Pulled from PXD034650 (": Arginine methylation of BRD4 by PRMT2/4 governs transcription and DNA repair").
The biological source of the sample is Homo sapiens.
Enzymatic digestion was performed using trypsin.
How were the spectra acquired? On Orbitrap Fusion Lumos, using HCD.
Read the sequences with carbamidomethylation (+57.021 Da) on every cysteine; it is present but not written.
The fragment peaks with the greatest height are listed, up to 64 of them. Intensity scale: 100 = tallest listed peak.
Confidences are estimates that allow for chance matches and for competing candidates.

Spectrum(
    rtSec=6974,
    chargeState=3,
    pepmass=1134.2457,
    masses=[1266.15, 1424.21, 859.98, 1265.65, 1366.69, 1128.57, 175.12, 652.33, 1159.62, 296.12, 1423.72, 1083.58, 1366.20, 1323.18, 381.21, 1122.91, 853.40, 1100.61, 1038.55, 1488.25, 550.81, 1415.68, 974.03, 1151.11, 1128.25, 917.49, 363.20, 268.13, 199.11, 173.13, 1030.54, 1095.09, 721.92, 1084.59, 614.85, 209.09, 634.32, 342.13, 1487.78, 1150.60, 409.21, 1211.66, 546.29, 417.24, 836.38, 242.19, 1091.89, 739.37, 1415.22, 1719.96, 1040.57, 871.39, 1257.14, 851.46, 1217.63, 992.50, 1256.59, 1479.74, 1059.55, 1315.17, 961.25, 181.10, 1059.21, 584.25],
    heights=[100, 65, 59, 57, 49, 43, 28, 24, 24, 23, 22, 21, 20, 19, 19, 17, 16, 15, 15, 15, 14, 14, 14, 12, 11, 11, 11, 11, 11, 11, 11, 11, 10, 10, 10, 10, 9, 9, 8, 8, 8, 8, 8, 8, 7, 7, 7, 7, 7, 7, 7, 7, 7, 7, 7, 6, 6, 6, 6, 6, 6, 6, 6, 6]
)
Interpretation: EPSLKNSN[Deamidated]PDEIEIDFETLKPSTLRELER [likely]; EPSLKN[Deamidated]SNPDEIEIDFETLKPSTLRELER [unlikely]
Precursor neutral mass: 3399.715 Da
Annotation (first sequence):
m/z 175.12: y1
m/z 199.11: a2
m/z 209.09: b2-H2O
m/z 242.19: internal LK
m/z 296.12: b3-H2O
m/z 342.13: internal PDE
m/z 409.21: b4-H2O
m/z 417.24: y3
m/z 546.29: y4
m/z 550.81: y9 2+
m/z 584.25: internal PDEIE
m/z 614.85: y10 2+
m/z 652.33: b6-NH3
m/z 721.92: y12 2+
m/z 739.37: b7-NH3
m/z 851.46: y14-NH3 2+
m/z 853.40: b8-H2O
m/z 859.98: y14 2+
m/z 917.49: y15 2+
m/z 974.03: y16 2+
m/z 1038.55: y17 2+
m/z 1083.58: y9-NH3
m/z 1095.09: y18 2+
m/z 1100.61: y9
m/z 1128.25: p-H2O 3+
m/z 1128.57: p-NH3 3+
m/z 1150.60: y19-H2O 2+
m/z 1151.11: y19-NH3 2+
m/z 1159.62: y19 2+
m/z 1211.66: y10-NH3
m/z 1257.14: y21-NH3 2+
m/z 1265.65: y21 2+
m/z 1266.15: y21 2+ isotope
m/z 1323.18: y22 2+
m/z 1366.69: y23 2+
m/z 1423.72: y24 2+